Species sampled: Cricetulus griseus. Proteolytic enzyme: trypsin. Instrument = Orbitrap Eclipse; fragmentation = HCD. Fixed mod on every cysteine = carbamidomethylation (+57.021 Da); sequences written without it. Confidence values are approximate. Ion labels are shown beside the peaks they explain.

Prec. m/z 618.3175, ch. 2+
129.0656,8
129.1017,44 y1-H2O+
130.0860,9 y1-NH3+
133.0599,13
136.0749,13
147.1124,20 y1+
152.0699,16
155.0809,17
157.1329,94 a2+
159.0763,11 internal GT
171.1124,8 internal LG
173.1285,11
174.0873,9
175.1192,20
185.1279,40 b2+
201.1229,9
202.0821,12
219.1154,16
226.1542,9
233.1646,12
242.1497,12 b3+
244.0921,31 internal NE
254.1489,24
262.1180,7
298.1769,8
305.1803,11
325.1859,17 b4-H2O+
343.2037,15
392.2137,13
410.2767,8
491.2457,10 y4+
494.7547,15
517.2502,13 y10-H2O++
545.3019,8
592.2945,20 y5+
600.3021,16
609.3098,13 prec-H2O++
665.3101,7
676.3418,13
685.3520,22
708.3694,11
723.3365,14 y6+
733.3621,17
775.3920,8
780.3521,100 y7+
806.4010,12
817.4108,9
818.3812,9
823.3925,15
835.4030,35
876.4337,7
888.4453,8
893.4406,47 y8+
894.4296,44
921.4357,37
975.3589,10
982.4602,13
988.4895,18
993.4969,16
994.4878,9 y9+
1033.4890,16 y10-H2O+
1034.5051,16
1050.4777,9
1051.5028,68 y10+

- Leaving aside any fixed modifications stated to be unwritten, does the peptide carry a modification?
  No, none to report.

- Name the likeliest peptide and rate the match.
  ALGTLGMTTNEK (99%)

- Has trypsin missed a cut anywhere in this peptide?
  None were missed.

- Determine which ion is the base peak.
  That's y7+ at m/z 780.3521, in other words the last 7 residues (GMTTNEK), charge 1+.

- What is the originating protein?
  E3 ubiquitin-protein ligase UBR4 isoform X2 (Ubr4, A0A9J7FF48), residues 4853 to 4864; it is shared, with other genes numbering 1.

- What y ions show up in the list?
  y1, y4, y5, y6, y7, y8, y9 and y10.